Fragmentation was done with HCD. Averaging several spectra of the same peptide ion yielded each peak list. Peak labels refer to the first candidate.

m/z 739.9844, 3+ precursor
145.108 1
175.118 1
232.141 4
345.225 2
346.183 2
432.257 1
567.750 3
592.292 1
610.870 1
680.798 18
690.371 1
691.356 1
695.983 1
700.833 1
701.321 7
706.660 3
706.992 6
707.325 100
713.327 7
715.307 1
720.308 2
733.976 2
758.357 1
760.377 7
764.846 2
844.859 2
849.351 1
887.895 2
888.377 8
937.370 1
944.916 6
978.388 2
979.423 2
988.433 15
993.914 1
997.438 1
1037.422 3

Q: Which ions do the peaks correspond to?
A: y1 (175.118), y3 (346.183), y6 (720.308), y7 (849.351), y8 (978.388), y9(2+) (567.750), y11(2+) (680.798), y15(2+) (937.370), b1 (232.141), b2 (345.225), b3 (432.257), b4 (592.292), b5 (691.356), b15(2+) (993.914), y12-H3PO4(2+) (715.307), y13-H3PO4(2+) (764.846), y14-H3PO4(2+) (844.859), y15-H3PO4(2+) (888.377), b6-H3PO4 (760.377), b11-H3PO4(2+) (700.833), b14-H3PO4(2+) (887.895), b15-H3PO4(2+) (944.916), p-H3PO4(3+) (707.325), p-H2O(3+) (733.976), cleaved tag (145.108)

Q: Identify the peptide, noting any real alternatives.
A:
#1 [iTRAQ4plex]-SISC[Carbamidomethyl]VS[Phospho]PEREENMENGR (99%)

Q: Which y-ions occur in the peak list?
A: y1, y3, y6, y7, y8, y9, y11 and y15.

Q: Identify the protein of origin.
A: Interferon regulatory factor 9 (Irf9, Q61179), residues 134 to 150.

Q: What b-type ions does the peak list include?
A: b1, b2, b3, b4, b5 and b15.

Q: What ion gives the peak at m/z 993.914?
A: The peak at m/z 993.914 is b15(2+): the first 15 residues (SISCVSPEREENMEN), charge 2+.